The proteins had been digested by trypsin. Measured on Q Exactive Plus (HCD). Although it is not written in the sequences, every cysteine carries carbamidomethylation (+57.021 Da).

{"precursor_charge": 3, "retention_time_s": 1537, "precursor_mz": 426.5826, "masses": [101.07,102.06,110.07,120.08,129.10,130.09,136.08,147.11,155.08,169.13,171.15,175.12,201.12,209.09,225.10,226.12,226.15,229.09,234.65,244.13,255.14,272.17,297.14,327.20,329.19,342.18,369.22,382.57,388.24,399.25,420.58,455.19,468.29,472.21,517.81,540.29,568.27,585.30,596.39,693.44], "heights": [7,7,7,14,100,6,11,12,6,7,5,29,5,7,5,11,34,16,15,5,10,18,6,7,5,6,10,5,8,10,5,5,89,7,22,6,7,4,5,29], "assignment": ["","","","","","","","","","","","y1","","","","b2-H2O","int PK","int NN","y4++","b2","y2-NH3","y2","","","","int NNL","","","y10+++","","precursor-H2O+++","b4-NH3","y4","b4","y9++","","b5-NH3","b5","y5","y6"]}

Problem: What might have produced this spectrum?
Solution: DKNNLPKPVPR (secure)